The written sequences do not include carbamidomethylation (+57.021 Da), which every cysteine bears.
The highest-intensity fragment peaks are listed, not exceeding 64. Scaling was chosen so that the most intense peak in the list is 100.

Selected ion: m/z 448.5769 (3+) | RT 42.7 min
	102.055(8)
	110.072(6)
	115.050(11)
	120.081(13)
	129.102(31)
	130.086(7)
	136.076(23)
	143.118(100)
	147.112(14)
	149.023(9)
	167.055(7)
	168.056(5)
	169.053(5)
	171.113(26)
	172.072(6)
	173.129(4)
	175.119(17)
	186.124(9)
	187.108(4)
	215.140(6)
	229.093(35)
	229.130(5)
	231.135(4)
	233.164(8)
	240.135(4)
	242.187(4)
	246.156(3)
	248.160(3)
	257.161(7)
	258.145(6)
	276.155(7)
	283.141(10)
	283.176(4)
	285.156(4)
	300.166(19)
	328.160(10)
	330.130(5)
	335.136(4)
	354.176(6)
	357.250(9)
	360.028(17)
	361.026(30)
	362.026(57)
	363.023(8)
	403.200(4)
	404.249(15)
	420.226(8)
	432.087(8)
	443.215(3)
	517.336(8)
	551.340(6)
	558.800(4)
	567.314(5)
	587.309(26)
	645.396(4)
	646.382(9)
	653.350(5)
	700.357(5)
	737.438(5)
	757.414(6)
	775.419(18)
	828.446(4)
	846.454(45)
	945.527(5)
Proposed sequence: AVGGNVAEELKEK (99%)
Mods: none | Formula: C57H98N16O21 | Theoretical neutral mass: 1342.7092 Da | Precursor error: -0.3 ppm | Matched intensity: 52% | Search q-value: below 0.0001
Ion assignments: 143.118 a2; 846.454 y7; 229.093 internal GGN; 129.102 y1-H2O; 587.309 y11^2; 171.113 b2; 775.419 y6; 404.249 y3; 147.112 y1; 328.160 internal VGGN; 646.382 y5; 102.055 E immonium; 517.336 y4; 130.086 y1-NH3; 257.161 a4; 276.155 y2; 757.414 y6-H2O; 258.145 y2-H2O; 945.527 y8; 330.130 internal AEE; 828.446 y7-H2O; 285.156 b4; 558.800 y10^2; 443.215 internal AEEL

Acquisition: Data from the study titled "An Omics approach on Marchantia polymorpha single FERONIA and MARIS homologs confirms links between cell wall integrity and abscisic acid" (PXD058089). The sample under study is from Marchantia polymorpha. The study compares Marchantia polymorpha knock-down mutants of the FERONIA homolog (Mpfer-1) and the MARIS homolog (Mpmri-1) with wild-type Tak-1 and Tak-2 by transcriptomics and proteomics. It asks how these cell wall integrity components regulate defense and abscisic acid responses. The sample: run type: fraction series; material: thallus with rhizoids; pooled conditions: Tak-1, Tak-2, Mpfer-1, Mpmri-1; extract: strong cation exchange fractionation; fraction: SCX fraction 8. The protease here was trypsin. Fragment spectra were generated by HCD and measured on Q Exactive Plus.